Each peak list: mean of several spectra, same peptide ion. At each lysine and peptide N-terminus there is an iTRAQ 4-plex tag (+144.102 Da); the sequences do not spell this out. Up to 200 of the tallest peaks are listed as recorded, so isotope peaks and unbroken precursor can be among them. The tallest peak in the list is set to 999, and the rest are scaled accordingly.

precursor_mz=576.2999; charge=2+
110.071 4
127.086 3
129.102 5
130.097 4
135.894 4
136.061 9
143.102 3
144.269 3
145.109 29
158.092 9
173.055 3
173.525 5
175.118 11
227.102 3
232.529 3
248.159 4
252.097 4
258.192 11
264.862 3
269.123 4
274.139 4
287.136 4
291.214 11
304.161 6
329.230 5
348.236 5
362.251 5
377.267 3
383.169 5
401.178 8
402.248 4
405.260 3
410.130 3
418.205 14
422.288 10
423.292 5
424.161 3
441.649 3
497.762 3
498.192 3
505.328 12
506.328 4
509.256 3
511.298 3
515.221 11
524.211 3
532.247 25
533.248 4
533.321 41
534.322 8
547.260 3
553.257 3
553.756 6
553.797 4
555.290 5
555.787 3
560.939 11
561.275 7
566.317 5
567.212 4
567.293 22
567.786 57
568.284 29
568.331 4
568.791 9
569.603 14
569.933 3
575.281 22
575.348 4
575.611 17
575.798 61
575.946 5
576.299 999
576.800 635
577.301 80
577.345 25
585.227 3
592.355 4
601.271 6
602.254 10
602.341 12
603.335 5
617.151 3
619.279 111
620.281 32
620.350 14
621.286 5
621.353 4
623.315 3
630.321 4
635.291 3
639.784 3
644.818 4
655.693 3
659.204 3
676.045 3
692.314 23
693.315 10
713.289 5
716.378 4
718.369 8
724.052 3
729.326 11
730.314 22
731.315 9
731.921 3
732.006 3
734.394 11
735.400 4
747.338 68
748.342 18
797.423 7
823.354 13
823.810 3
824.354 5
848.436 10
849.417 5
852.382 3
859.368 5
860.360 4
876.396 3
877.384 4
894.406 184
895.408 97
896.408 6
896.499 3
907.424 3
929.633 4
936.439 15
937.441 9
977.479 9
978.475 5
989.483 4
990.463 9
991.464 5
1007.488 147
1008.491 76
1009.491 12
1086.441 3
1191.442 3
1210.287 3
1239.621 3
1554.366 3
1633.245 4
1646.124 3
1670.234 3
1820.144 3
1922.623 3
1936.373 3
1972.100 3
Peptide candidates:
1. LFQSNNER	99%
Theoretical neutral mass: 1150.5853 Da
Bonds covered: 7 of 7
Fragment ions:
ion	m/z
y1	175.12
y2	304.16
y3	418.21
y4	532.25
y5	619.28
y6	747.34
y7	894.41
b1	258.19
b2	405.26
b3	533.32
b4	620.35
b5	734.39
b6	848.44
b7	977.48
y1-NH3	158.09
y2-NH3	287.14
y3-NH3	401.18
y4-NH3	515.22
y5-H2O	601.27
y5-NH3	602.25
y6-H2O	729.33
y6-NH3	730.31
y7-H2O	876.40
y7-NH3	877.38
b4-H2O	602.34
b5-H2O	716.38
a2	377.27
a3	505.33
a4	592.36
precursor-H2O^2	567.29
precursor-NH3^2	567.79
precursor^2	576.30
cleaved tag	145.11
a3 iso1	506.33
y4 iso1	533.25
b3 iso1	534.32
precursor-NH3^2 iso1	568.28
precursor-NH3^2 iso2	568.79
precursor^2 iso1	576.80
precursor^2 iso2	577.30
b4-H2O iso1	603.34
y5 iso1	620.28
y5 iso2	621.29
b4 iso1	621.35
y6-NH3 iso1	731.32
b5 iso1	735.40
y6 iso1	748.34
y7 iso1	895.41
y7 iso2	896.41
b7 iso1	978.48

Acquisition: Sampled organism(s): Plasmodium falciparum. The peptide ions were fragmented by HCD.